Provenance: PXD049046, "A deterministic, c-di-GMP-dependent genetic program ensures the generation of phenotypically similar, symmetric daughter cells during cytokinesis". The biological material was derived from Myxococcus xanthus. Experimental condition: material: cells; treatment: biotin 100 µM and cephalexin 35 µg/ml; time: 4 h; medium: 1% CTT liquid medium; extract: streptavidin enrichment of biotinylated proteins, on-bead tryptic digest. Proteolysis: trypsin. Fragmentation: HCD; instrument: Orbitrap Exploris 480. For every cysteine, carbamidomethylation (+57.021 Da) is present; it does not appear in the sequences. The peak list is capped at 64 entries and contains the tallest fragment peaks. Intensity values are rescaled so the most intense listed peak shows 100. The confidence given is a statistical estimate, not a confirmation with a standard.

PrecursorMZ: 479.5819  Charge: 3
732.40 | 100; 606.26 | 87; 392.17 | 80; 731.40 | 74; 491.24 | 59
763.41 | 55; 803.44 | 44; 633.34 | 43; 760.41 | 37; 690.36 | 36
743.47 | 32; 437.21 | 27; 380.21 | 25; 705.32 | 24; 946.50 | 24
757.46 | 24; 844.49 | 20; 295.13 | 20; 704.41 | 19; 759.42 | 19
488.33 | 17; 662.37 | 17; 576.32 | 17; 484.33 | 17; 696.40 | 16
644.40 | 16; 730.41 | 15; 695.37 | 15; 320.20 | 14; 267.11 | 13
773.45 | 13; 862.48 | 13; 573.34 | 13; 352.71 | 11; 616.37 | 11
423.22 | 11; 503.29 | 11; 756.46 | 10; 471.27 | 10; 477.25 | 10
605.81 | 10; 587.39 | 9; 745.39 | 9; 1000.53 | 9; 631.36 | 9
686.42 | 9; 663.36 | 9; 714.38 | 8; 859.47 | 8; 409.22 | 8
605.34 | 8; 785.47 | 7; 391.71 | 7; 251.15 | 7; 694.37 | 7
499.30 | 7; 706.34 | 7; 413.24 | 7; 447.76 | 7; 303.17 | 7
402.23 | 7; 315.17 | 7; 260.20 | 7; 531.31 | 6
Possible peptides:
1. GLEHPVVVDVGCR, almost certain
Chemical formula: C61H101N19O19S
Calculated monoisotopic mass: 1435.7242 Da
Bonds covered: 7 of 12
Marked peaks: 392.17: y(3); 409.22: a(4); 437.21: b(4); 477.25: int. LEHP; 491.24: y(4); 605.34: a(6); 606.26: y(5); 633.34: b(6); 690.36: y(12)++; 704.41: a(7); 732.40: b(7); 946.50: b(9); 1000.53: y(9)